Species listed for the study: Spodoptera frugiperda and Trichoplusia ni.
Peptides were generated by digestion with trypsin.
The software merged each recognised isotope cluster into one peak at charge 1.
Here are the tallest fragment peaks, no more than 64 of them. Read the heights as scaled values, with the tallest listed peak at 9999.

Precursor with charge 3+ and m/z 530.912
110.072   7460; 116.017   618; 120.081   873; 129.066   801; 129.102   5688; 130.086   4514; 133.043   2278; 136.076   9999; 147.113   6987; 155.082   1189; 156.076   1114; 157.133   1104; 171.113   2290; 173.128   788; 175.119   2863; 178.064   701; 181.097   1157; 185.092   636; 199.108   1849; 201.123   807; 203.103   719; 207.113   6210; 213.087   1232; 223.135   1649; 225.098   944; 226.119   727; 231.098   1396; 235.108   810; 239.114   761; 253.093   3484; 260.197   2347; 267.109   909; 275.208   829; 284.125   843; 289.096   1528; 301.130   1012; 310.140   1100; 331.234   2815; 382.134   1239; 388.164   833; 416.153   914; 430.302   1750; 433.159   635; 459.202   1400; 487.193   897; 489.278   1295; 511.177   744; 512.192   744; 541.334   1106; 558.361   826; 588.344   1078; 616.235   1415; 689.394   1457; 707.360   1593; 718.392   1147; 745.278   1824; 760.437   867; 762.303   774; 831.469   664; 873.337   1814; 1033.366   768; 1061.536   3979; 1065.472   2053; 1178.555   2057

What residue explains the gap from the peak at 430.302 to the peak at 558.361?
A residue mass of 128.059, that of glutamine (Q), matches the observed gap of 128.059.

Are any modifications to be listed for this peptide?
Yes. To report: carbamidomethylation on C8.

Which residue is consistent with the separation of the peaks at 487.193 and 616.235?
A gap of 129.042 fits glutamate (E), residue mass 129.043.

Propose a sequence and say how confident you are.
AYDHEEQC[Carbamidomethyl]QVAIK (confident, 99%)

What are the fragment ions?
mz,ion
136.076,imm Y
110.072,imm H
147.113,y1
207.113,a2
129.102,y1-H2O
130.086,y1-NH3
253.093,int DH
331.234,y3
260.197,y2
171.113,int VA
133.043,imm C(cam)
745.278,b6
873.337,b7
430.302,y4
289.096,int QC[Carbamidomethyl]
616.235,b5
459.202,a4
382.134,int DHE
718.392,y6
541.334,y5-NH3
225.098,int DH-CO
416.153,int YDH
267.109,int HE
487.193,b4
388.164,int C[Carbamidomethyl]QV
558.361,y5
235.108,b2
1033.366,b8
239.114,int HE-CO
511.177,int DHEE

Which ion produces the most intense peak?
That peak, m/z 136.076, is imm Y: the immonium ion of tyrosine.